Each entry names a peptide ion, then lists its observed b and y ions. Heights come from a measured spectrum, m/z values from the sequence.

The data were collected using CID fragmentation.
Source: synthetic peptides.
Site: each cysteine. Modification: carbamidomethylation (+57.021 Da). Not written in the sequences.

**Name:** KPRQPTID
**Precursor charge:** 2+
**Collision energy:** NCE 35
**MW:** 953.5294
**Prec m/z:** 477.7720
# m/z	Intensität	Zuordnung
226.155	2	b2
247.129	5	y2
354.711	12	b6++
382.256	3	b3
411.253	100	b7++
413.725	7	y7++
445.229	9	y4
510.315	7	b4
573.288	1	y5
607.367	1	b5
708.415	2	b6
729.389	6	y6
826.442	26	y7
END

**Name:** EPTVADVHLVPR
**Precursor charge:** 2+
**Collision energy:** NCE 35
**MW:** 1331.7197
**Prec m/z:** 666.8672
# m/z	Intensität	Zuordnung
227.103	1	b2
272.172	100	y2
328.150	2	b3
360.729	8	y6++
371.240	68	y3
418.243	3	y7++
427.219	11	b4
453.761	16	y8++
481.751	3	b9++
484.324	48	y4
498.256	8	b5
503.296	12	y9++
531.285	3	b10++
553.819	51	y10++
579.811	4	b11++
602.346	55	y11++
613.283	9	b6
621.383	60	y5
712.351	13	b7
720.452	41	y6
835.478	45	y7
849.410	16	b8
906.516	69	y8
962.494	33	b9
1005.584	9	y9
1061.563	44	b10
1106.632	8	y10
1158.615	5	b11
1203.684	1	y11
END

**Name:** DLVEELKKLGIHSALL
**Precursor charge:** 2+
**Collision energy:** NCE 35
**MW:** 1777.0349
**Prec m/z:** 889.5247
# m/z	Intensität	Zuordnung
328.187	3	b3
412.255	1	y8++
457.229	4	b4
540.314	12	y5
586.272	9	b5
596.892	1	y11++
653.398	6	y6
661.414	4	y12++
688.401	13	b12++
699.356	8	b6
710.420	13	y7
725.935	6	y13++
731.917	6	b13++
767.435	30	b14++
775.469	11	y14++
823.504	17	y8
823.977	100	b15++
827.451	3	b7
832.011	17	y15++
951.599	22	y9
955.546	10	b8
1068.630	17	b9
1079.693	15	y10
1125.651	5	b10
1192.778	9	y11
1238.735	17	b11
1321.820	4	y12
1375.794	3	b12
1450.863	4	y13
1549.931	2	y14
END

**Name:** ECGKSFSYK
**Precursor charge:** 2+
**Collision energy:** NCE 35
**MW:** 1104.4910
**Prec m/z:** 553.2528
# m/z	Intensität	Zuordnung
310.176	1	y2
397.208	2	y3
408.716	1	y7++
488.731	8	y8++
544.277	100	y4
631.309	7	y5
816.425	6	y7
959.393	2	b8
END

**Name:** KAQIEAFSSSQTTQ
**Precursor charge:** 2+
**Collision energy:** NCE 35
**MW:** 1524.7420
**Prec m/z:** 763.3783
# m/z	Intensität	Zuordnung
248.124	12	y2
328.198	3	b3
349.172	8	y3
441.282	15	b4
477.230	5	y4
564.262	13	y5
570.325	29	b5
589.296	5	b11++
639.820	11	b12++
641.362	40	b6
651.294	16	y6
690.344	23	b13++
738.326	75	y7
788.430	100	b7
875.462	32	b8
885.395	37	y8
956.432	27	y9
962.494	25	b9
1049.526	16	b10
1085.475	19	y10
1177.585	39	b11
1198.559	7	y11
1278.632	43	b12
1326.617	3	y12
1379.680	39	b13
END

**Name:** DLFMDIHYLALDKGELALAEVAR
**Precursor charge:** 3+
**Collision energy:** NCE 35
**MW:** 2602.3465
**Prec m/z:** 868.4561
# m/z	Intensität	Zuordnung
345.224	6	y3
376.187	19	b3
421.758	4	y8++
436.702	6	b7++
474.267	15	y4
486.280	4	y9++
507.227	4	b4
545.304	29	y5
578.838	29	y11++
610.294	12	b10++
622.254	25	b5
636.351	17	y12++
658.388	56	y6
666.836	4	b11++
692.893	27	y13++
724.350	29	b12++
728.412	40	y14++
729.425	75	y7
735.338	10	b6
784.954	48	y15++
788.397	21	b13++
816.908	17	b14++
842.509	81	y8
872.397	4	b7
881.429	25	b15++
935.015	92	y17++
937.971	25	b16++
971.552	23	y9
973.490	25	b17++
991.557	56	y18++
1028.573	75	y10
1030.032	42	b18++
1035.460	17	b8
1049.071	46	y19++
1065.551	21	b19++
1114.591	96	y20++
1130.072	19	b20++
1148.544	25	b9
1156.668	17	y11
1179.606	46	b21++
1188.125	100	y21++
1219.582	46	b10
1271.695	10	y12
1332.666	38	b11
1384.779	4	y13
1447.693	17	b12
1568.901	2	y15
END

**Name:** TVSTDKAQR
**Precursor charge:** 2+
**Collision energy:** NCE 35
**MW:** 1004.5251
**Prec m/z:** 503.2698
# m/z	Intensität	Zuordnung
175.119	10	y1
201.123	12	b2
251.658	2	y4++
288.155	4	b3
303.178	7	y2
309.172	3	y5++
316.666	2	b6++
352.185	2	b7++
359.696	2	y6++
374.215	11	y3
389.203	5	b4
403.212	100	y7++
416.214	13	b8++
452.746	15	y8++
617.337	13	y5
632.325	3	b6
703.362	2	b7
718.384	10	y6
805.416	55	y7
831.421	3	b8
END